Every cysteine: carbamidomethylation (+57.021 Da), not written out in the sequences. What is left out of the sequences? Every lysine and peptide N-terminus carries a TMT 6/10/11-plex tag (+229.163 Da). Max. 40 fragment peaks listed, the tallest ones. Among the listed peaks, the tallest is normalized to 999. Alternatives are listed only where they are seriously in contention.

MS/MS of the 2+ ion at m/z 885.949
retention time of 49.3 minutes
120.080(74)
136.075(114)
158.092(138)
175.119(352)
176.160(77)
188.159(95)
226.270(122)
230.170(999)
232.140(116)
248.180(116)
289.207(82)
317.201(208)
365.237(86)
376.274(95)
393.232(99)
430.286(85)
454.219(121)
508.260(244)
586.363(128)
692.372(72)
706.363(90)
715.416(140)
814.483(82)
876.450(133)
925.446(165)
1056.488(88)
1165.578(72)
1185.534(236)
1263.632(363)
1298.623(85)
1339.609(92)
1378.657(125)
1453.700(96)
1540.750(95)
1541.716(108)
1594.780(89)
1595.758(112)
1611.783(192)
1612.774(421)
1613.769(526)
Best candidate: YDGSTTAMEILQGR
Probability correct: 99%
Formula: C72[13C]4H124N19[15N]O26S
Theoretical neutral mass: 1769.8821 Da
Matched intensity: 52%
Source protein: WW domain-containing oxidoreductase (WWOX, Q9NZC7)
Protein positions: 107-120
Taxon: Homo sapiens
Order taken from the database: G3-A7, L11-Q12
Peak identities: 230.17 intact tag, 1263.63 y(12), 175.12 y(1), 508.26 b(2), 1185.53 b(9), 925.45 b(7), 715.42 y(6), 158.09 y(1)-NH3, 586.36 y(5), 1378.66 y(13), 232.14 y(2), 136.08 imm(Y), 393.23 b(1), 1056.49 b(8), 365.24 a(1), 1298.62 b(10)

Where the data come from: Taxon: Homo sapiens. Sample details: strain: SaOS-2; material: osteosarcoma cells; tmt mix: MST4 overexpression and empty vector control, three replicates each. The sample was digested using trypsin. MS instrument: Orbitrap Fusion | fragmentation: HCD.